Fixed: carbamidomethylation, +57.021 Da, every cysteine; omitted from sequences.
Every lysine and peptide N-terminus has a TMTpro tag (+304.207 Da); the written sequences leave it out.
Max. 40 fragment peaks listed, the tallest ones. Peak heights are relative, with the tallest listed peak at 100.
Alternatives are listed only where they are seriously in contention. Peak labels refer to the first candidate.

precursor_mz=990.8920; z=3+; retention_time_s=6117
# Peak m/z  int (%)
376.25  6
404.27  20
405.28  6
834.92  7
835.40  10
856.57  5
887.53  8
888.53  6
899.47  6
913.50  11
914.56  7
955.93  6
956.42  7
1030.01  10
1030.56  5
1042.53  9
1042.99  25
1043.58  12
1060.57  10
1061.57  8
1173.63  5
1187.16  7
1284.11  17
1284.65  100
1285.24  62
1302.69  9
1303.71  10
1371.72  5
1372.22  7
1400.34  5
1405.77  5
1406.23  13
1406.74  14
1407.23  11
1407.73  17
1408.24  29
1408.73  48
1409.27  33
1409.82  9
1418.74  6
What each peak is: y20^2+ at 1284.65, y15^2+ at 1042.99, b1 at 404.27, y9-NH3 at 1043.58, y8 at 913.50, y9 at 1060.57, b13^2+ at 1030.01, b10^2+ at 835.40, y11 at 1302.69, y9 isotope at 1061.57, b6 at 887.53, y8 isotope at 914.56, b11^2+ at 899.47, a1 at 376.25, b12^2+ at 955.93, b1 isotope at 405.28, b6 isotope at 888.53, y10 at 1173.63, y7 at 856.57
Candidate sequences:
* VPVTADAYKDEIFGPVLCVLR, probability 90%
Modified residues: only the fixed ones
Chemical formula: C124[13C]14H222N28[15N]4O37S
Precursor error: -0.1 ppm
Matched intensity: 45%
Backbone bonds with an ion: 7 of 20
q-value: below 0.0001
Precursor neutral mass: 2969.654 Da
Order not shown by the fragments: P2-D6, A7-D10, P15-R21

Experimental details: Source species: Streptomyces formicae. Recorded for this sample: material: whole-cell biomass; medium: SFM agar; time: 5 days growth. Digestion: trypsin. Acquisition: CID on Orbitrap Eclipse. The fragment scans are low resolution (about ±0.5 m/z).